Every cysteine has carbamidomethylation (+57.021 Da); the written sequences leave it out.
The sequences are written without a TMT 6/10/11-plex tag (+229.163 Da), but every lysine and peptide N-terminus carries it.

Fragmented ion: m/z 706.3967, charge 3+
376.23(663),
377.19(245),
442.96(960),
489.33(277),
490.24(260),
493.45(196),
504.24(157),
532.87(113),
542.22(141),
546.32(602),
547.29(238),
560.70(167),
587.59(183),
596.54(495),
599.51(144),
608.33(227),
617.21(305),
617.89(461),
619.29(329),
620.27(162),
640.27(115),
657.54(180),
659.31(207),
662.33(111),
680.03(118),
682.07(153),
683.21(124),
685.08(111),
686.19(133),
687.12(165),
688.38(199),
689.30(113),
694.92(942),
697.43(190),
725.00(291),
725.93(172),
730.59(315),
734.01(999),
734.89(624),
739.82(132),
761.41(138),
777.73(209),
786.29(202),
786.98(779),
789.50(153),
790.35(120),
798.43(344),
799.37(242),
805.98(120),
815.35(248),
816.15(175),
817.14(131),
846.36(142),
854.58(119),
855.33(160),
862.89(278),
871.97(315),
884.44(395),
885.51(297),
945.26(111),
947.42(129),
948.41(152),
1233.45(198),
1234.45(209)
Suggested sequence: TQT(ph)PPLGQTPQLGLK, high; TQTPPLGQT(ph)PQLGLK, very low; T(ph)QTPPLGQTPQLGLK, very low
PTMs: phosphorylation on T3 | Monoisotopic mass: 2116.1699 Da | Backbone bonds with an ion: 8 of 14 | Protein: Eukaryotic translation initiation factor 4 gamma 2 (EIF4G2, P78344) | Protein positions: 506-520 | Taxon: Homo sapiens | Observed mass: 2116.168 Da | Order not shown by the fragments: T1-T3, P4-L6, G7-Q8, P10-Q11
Matched peaks, taking the likeliest candidate: y1 (376.23), y2 (489.33), y3 (546.32), y4 (659.31), y6 (884.44), y6²⁺ (442.96), y7²⁺ (493.45), y12²⁺ (739.82), b3 (640.27), b6 (947.42), b9 (1233.45), b9²⁺ (617.21), b12²⁺ (786.29), b3-H3PO4 (542.22), b13-H2O²⁺ (805.98), y3+i (547.29)

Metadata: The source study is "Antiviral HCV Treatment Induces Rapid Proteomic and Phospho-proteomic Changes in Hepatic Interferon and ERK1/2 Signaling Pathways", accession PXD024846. The material is from Homo sapiens. Sample details: material: liver biopsy; clinical group: chronic hepatitis C virus infection; treatment: before and after direct-acting antiviral therapy mixed in TMT plex. Measured on Orbitrap Fusion. Fragment m/z values are accurate only to about 0.5.